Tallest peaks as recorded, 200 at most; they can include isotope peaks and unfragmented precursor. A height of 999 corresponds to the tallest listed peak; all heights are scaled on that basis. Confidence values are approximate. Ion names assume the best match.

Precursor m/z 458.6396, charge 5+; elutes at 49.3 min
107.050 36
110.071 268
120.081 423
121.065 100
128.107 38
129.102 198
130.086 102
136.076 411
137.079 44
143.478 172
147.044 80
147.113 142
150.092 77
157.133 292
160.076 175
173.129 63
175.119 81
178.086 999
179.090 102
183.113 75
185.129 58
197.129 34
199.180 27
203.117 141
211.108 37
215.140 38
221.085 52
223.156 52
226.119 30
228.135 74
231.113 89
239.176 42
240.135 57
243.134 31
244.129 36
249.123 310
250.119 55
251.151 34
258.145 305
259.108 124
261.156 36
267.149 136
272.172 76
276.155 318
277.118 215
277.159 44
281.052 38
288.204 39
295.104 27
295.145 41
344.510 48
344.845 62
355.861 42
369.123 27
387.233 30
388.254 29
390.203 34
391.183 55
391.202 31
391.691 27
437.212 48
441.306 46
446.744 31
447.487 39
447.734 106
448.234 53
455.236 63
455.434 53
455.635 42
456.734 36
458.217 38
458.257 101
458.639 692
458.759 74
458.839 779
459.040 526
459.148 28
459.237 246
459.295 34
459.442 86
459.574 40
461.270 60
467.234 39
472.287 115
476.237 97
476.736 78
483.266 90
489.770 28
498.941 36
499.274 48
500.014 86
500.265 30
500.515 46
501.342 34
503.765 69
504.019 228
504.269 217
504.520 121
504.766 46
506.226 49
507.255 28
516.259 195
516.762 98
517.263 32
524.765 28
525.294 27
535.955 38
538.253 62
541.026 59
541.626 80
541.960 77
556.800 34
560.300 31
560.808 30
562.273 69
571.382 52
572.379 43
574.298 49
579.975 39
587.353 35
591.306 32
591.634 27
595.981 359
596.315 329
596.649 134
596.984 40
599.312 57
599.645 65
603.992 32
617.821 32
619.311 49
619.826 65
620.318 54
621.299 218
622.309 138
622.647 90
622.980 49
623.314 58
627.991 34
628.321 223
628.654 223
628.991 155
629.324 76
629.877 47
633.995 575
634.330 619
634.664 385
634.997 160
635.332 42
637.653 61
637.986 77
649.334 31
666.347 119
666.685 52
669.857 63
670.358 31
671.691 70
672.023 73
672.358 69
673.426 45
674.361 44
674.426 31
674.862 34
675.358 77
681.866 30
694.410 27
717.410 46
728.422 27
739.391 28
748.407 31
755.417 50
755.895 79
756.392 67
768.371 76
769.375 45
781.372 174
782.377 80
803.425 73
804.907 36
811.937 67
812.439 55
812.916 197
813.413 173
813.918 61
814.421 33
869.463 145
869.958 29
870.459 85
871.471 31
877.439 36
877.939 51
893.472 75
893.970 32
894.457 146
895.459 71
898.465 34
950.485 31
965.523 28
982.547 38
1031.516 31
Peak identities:
imm H 110.071
imm F 120.081
y1-H2O 129.102
y1-NH3 130.086
imm Y 136.076
imm Y 13C 137.079
y1 147.113
int. AL-CO 157.133
a1 178.086
a1 13C 179.090
int. AL 185.129
int. LH-CO 223.156
int. LN 228.135
int. DK 244.129
a2 249.123
int. LH 251.151
y2-H2O 258.145
b2-H2O 259.108
y2 276.155
b2 277.118
y2 13C 277.159
y8+++ 344.510
y8+++ 13C 344.845
b3 390.203
y3 391.183
y7++ 447.734
int. YQR 448.234
parent-NH3^5 455.236
parent-NH3^5 13C 455.434
parent-NH3^5 13C2 455.635
parent^5 458.639
parent^5 13C 458.839
parent^5 13C2 459.040
parent^5 13C3 459.237
b7-H2O++ 467.234
b7++ 476.237
b7++ 13C 476.736
y12+++ 498.941
y12+++ 13C 499.274
int. DKFD 506.226
y8-H2O++ 507.255
y8++ 516.259
y8++ 13C 516.762
y8++ 13C2 517.263
b8++ 524.765
y4 538.253
y13+++ 541.626
y13+++ 13C 541.960
int. NYQR 562.273
y14+++ 595.981
y14+++ 13C 596.315
y14+++ 13C2 596.649
y14+++ 13C3 596.984
y15+++ 633.995
y15+++ 13C 634.330
y15+++ 13C2 634.664
y15+++ 13C3 634.997
y5 666.347
y11++ 669.857
y11++ 13C 670.358
y16+++ 671.691
y16+++ 13C 672.023
y16+++ 13C2 672.358
y12-NH3++ 739.391
y6 781.372
y6 13C 782.377
y13++ 811.937
y13++ 13C 812.439
y7-NH3 877.439
y14++ 893.472
y14++ 13C 893.970
y7 894.457
y7 13C 895.459
y15++ 950.485
y8 1031.516
Proposed sequence: [Acetyl]-YALNYQRPPLHIDKFDEK
Confidence in the match: more likely than not
Other possibilities: none

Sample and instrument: Derived from Caenorhabditis elegans. Digestion was done with trypsin. The measurements were made on Orbitrap Ascend.